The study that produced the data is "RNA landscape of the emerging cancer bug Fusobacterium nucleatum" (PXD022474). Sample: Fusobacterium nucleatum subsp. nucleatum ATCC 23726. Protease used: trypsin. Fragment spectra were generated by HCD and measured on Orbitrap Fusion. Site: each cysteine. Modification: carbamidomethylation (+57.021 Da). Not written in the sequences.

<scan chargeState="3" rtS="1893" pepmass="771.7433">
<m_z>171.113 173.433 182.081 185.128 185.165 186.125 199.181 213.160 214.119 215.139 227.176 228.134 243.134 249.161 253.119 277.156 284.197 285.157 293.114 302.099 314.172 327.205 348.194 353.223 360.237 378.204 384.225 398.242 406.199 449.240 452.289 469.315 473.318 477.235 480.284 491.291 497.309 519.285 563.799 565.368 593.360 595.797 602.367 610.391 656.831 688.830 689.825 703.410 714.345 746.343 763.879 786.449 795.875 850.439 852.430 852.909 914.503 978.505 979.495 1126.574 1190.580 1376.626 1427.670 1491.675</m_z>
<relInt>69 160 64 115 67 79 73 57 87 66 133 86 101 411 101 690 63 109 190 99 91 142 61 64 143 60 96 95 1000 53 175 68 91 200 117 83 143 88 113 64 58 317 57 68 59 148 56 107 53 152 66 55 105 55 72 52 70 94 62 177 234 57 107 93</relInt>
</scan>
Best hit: LGLNVLLVN(deam)GEPDQM(ox)TEIGRK (0.99)
Calculated mass: 2312.2046 Da; Precursor mass error: +1.5 ppm; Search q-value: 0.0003; Species: Fusobacterium nucleatum; Order taken from the database: L1-G2, G10-E11, P12-D13, G19-K21
Peaks accounted for: b2 = 171.113, b3 = 284.197, internal-GLN = 285.157, internal-N(deam)GE = 302.099, internal-LNV = 327.205, y3 = 360.237, internal-GLNV = 384.225, b4 = 398.242, a5 = 469.315, y4 = 473.318, b5-NH3 = 480.284, b5 = 497.309, y10-CH4SO^2+ = 563.799, b6-NH3 = 593.360, y10^2+ = 595.797, y5 = 602.367, b6 = 610.391, y12-CH4SO^2+ = 656.831, y12^2+ = 688.830, y6 = 703.410, y13-CH4SO^2+ = 714.345, y13^2+ = 746.343, y14-CH4SO^2+ = 763.879, y7-CH4SO = 786.449, y14^2+ = 795.875, y7 = 850.439, y15^2+ = 852.430, y8-CH4SO = 914.503, y8 = 978.505, y10 = 1190.580, y13-CH4SO = 1427.670, y13 = 1491.675